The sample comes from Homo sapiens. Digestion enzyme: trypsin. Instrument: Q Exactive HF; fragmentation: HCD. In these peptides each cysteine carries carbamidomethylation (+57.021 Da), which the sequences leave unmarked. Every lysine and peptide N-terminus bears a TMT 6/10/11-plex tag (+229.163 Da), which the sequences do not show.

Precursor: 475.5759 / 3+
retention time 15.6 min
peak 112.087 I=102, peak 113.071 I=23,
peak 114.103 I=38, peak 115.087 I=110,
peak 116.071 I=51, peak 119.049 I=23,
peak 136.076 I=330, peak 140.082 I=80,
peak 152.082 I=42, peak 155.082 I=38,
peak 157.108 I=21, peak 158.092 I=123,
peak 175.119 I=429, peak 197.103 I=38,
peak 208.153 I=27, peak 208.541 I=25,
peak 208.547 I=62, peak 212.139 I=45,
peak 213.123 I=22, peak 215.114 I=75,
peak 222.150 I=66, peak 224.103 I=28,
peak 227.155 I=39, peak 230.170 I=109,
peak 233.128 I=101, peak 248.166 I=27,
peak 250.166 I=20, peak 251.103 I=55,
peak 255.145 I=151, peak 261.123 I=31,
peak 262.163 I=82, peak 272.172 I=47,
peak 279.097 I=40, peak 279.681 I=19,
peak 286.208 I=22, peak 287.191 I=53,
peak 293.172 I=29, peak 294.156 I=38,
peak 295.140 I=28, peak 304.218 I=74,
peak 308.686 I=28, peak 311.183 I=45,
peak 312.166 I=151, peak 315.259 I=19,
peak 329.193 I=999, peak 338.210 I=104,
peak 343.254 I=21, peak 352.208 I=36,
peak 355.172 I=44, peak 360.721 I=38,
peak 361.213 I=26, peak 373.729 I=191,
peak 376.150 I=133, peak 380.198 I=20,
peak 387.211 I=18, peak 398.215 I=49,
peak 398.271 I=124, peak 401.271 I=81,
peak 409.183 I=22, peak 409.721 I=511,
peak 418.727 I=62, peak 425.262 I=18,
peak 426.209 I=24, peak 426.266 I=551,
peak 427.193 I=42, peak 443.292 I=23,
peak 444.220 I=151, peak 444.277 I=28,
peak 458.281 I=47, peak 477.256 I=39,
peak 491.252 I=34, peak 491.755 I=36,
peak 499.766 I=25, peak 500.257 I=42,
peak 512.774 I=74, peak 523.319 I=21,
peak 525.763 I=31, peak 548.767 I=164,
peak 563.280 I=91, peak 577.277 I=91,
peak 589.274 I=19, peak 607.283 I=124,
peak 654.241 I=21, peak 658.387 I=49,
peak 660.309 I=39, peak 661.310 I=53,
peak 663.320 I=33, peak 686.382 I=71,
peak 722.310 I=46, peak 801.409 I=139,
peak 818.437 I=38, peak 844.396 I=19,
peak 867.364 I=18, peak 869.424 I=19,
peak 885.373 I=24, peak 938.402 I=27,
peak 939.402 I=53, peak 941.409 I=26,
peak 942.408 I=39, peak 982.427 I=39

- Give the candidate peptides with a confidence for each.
  GRPYDYN[+0.9840]GPR (firm)

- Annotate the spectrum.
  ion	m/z
immonium R-NH3	112.087
immonium Y	136.076
internal GP	155.082
y(1)-H2O	157.108
y(1)-NH3	158.092
y(1)	175.119
b(2)^2+	222.150
whole tag	230.170
internal PY-CO	233.128
internal YD-CO	251.103
y(2)-NH3	255.145
internal PY	261.123
b(3)-NH3^2+	262.163
y(2)	272.172
internal YD	279.097
b(1)	287.191
y(3)-H2O	311.183
y(3)-NH3	312.166
y(3)	329.193
b(4)^2+	352.208
internal PYD	376.150
b(5)^2+	409.721
y(4)-H2O	426.209
b(2)-NH3	426.266
y(4)-NH3	427.193
b(2)	443.292
y(4)	444.220
b(6)^2+	491.252
b(6)^2+ isotope	491.755
b(3)-NH3	523.319
b(7)^2+	548.767
b(8)^2+	577.277
y(5)	607.283
internal PYDYN[+0.9840]	654.241
b(4)-NH3	686.382
y(6)	722.310
b(5)-NH3	801.409
b(5)	818.437
y(7)-H2O	867.364
y(7)	885.373
y(8)	982.427

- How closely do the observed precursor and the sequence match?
  We calculate m/z 475.5755, so the error is +0.8 ppm.

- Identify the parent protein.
  Protein disulfide-isomerase A4 (PDIA4, P13667), residues 261 to 270.

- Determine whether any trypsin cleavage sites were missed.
  Count: 0.

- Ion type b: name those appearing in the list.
  b1, b2, b4, b5, b6, b7 and b8.